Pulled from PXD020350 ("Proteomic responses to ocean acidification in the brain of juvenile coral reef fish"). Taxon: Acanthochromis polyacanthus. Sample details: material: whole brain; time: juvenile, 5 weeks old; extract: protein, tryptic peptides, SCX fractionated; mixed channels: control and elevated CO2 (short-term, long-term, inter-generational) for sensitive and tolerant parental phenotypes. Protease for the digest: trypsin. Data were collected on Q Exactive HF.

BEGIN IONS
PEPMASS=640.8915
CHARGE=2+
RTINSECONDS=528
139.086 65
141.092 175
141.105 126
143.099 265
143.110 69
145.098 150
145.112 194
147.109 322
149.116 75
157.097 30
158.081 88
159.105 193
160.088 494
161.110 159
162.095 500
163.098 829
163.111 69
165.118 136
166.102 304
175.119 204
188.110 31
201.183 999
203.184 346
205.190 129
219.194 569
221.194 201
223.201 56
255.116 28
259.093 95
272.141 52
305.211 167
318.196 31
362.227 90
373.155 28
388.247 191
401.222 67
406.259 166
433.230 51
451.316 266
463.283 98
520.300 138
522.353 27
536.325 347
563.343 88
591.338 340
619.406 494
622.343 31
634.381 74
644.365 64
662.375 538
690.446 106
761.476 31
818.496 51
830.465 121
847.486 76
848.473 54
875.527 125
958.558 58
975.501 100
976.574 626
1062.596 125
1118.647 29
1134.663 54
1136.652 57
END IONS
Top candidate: [+304.2054]-TGGAAPAK[+304.2054]
Conf.: confident, 99%
Bonds covered: 7 of 7; Stretches of unproven order: none
Peak annotations:
305.211 → whole tag
406.259 → b(1)
451.316 → y(1)
463.283 → b(2)
520.300 → b(3)
522.353 → y(2)
563.343 → a(4)
591.338 → b(4)
619.406 → y(3)
634.381 → a(5)
644.365 → b(5)-H2O
662.375 → b(5)
690.446 → y(4)
761.476 → y(5)
818.496 → y(6)
830.465 → b(7)
875.527 → y(7)